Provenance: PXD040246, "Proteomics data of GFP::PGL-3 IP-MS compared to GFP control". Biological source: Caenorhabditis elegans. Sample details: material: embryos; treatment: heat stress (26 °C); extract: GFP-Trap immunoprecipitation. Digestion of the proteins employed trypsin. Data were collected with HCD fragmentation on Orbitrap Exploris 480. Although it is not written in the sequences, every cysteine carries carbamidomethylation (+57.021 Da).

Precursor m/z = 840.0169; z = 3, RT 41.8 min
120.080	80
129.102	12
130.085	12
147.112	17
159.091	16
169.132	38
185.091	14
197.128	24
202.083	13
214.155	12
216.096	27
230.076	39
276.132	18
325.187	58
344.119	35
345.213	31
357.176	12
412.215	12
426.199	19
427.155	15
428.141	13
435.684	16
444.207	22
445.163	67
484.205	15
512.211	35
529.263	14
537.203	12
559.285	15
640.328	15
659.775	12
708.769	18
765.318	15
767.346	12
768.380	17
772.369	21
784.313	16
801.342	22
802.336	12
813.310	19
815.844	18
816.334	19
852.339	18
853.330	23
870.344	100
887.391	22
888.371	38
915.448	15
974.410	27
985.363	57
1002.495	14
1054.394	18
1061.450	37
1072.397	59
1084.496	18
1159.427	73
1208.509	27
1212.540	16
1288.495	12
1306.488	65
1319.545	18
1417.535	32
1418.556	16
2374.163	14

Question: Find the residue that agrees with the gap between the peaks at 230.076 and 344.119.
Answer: gap=114.043; residue=asparagine (N); residue mass=114.043

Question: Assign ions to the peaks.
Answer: 147.112 [y1] | 345.213 [y3] | 512.211 [y4] | 813.310 [y6] | 870.344 [y7] | 985.363 [y8] | 1072.397 [y9] | 1159.427 [y10] | 1306.488 [y11] | 815.844 [y14²⁺] | 230.076 [b2] | 344.119 [b3] | 445.163 [b4] | 801.342 [b8] | 888.371 [b9] | 1084.496 [b11] | 1212.540 [b12] | 129.102 [y1-H2O] | 130.085 [y1-NH3] | 529.263 [y5-H3PO4] | 772.369 [y7-H3PO4] | 852.339 [y7-H2O] | 853.330 [y7-NH3] | 887.391 [y8-H3PO4] | 444.207 [y8-H3PO4²⁺] | 974.410 [y9-H3PO4] | 1054.394 [y9-H2O] | 1061.450 [y10-H3PO4] | 1208.509 [y11-H3PO4] | 1288.495 [y11-H2O] | 1417.535 [y12-NH3] | 708.769 [y12-H2O²⁺] | 427.155 [b4-H2O] | 428.141 [b4-NH3] | 784.313 [b8-NH3] | 202.083 [a2] | 169.132 [internal PV-CO] | 185.091 [internal PS] | 197.128 [internal PV] | 216.096 [internal NT] | 276.132 [internal QF] | 325.187 [internal PVQ] | 357.176 [internal PSTA] | 412.215 [internal SPVQ] | 559.285 [internal PVQFS] | 120.080 [F immonium] | 159.091 [W immonium]

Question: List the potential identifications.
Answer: NDNTPSTASPVQFSSDGWDS[Phospho]PTK
Assignment confidence: 99%

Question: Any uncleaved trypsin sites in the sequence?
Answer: No, none.

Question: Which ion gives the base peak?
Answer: At m/z 870.344: y7, corresponding to the last 7 residues (GWDSPTK), charge 1+.

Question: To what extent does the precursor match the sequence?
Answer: The error is -1.8 ppm relative to the theoretical m/z of 840.0184.

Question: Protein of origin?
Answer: Guanyl-specific ribonuclease pgl-3 (pgl-3, G5EBV6), residues 526 to 548.